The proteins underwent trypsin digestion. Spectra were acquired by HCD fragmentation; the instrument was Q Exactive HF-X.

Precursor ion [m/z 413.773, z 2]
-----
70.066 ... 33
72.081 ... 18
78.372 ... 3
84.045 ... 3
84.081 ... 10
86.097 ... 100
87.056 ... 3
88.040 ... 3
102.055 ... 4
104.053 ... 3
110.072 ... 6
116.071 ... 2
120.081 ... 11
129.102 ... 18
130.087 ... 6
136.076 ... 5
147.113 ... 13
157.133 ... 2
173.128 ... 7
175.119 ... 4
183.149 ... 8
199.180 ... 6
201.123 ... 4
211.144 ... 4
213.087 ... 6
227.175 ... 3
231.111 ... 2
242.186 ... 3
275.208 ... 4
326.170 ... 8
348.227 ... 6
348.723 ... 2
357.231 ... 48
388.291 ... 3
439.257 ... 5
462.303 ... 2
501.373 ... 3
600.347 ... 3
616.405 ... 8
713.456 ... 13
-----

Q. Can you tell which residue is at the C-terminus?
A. Lysine, symbol K.

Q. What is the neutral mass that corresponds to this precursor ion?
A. A neutral mass of 825.531 Da follows from (m/z − 1.00728) × 2.

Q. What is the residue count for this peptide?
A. 7 residues long.

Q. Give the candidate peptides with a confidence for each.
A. LPDILKK, probability 99%

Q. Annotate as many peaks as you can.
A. y1 (147.11), y2 (275.21), y3 (388.29), y4 (501.37), y5 (616.41), y6 (713.46), y6^2 (357.23), b2 (211.14), b3 (326.17), b4 (439.26), y1-H2O (129.10), y1-NH3 (130.09), y6-H2O^2 (348.23), y6-NH3^2 (348.72), a2 (183.15), int. IL-CO (199.18), int. PD (213.09), int. IL (227.18), int. LK (242.19), imm(P) (70.07), imm(K-NH3) (84.08), imm(L/I) (86.10), imm(D) (88.04)